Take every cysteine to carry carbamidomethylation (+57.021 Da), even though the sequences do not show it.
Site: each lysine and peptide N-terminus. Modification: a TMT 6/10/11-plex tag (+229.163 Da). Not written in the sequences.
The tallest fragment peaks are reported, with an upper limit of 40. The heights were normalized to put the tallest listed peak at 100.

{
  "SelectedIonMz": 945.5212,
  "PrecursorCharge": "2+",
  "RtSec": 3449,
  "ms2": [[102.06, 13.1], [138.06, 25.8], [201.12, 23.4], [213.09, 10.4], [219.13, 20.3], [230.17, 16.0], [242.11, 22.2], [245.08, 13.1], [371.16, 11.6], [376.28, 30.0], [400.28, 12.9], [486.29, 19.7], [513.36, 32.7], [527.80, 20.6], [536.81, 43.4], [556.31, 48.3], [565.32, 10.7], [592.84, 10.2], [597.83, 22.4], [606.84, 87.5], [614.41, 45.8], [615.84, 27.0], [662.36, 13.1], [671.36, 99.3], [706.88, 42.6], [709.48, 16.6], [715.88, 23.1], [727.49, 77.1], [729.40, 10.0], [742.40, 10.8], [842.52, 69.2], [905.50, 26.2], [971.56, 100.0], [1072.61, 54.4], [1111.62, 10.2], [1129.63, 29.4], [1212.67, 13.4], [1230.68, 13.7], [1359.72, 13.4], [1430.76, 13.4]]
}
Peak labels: y2 at 219.13 | b2 at 400.28 | b3 at 513.36 | b4 at 614.41 | b5 at 727.49 | b6 at 842.52 | b7 at 971.56 | b8 at 1072.61 | b9 at 1129.63 | b10 at 1230.68 | b11 at 1359.72 | b12 at 1430.76 | y2-H2O at 201.12 | b5-H2O at 709.48 | b9-H2O at 1111.62 | b10-H2O at 1212.67 | int(DE) at 245.08 | imm E at 102.06 | tag ion at 230.17
Candidates, best first:
- AVLTIDETGTEAAAVTV (0.99)
Molecular formula: C79[13C]4H141N18[15N]O30 | Mass error: +4.3 ppm | Observed mass: 1889.028 Da | Order taken from the database: A1-V2, A13-V15, T16-V17

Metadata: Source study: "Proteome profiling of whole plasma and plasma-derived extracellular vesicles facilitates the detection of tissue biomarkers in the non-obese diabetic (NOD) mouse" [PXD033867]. Sample from Mus musculus. Plasma from pre-diabetic NOD mice (a type 1 diabetes model) was profiled as whole depleted plasma and as plasma-derived extracellular vesicle fractions. The aim was to test whether parallel analysis increases proteome depth and helps find tissue-enriched proteins. Sample details: strain: NOD; fraction: HiRIEF fraction 01. The protein sample was treated with trypsin for digestion. Instrument: Q Exactive HF, HCD.